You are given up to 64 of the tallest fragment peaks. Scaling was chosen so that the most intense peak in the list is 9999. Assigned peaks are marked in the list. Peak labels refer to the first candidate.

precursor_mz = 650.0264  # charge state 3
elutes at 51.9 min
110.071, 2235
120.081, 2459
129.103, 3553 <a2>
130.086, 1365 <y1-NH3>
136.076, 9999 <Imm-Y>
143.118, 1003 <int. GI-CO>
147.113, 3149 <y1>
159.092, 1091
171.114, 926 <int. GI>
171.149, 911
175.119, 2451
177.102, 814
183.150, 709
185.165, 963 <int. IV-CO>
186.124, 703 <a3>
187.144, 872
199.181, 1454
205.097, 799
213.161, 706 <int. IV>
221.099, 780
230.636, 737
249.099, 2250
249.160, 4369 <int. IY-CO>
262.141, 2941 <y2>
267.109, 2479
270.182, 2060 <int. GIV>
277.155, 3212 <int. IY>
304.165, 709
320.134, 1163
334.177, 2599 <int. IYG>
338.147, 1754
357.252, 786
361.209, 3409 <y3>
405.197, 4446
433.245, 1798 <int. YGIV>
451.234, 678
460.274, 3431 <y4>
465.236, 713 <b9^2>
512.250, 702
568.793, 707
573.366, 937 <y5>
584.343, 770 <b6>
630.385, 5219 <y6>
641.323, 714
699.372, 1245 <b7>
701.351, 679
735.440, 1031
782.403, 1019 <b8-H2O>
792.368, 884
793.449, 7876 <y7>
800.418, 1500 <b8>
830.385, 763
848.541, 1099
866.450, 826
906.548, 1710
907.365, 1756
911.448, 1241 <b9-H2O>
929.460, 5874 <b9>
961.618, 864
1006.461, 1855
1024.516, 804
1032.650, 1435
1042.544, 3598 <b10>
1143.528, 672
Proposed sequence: VGGKLEDTELIYGIVVDK - secure
Modifications: none | Error: +0.5 ppm | Matched intensity: 62% | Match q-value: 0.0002
Probably mixed in: EHALLAFTLGVK (2+), giving b2 267.11, b3 338.15, b4 451.23, y7 735.44, y9 961.62, y10 1032.65

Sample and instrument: Enzyme used for proteolysis: trypsin. Ions fragmented via HCD.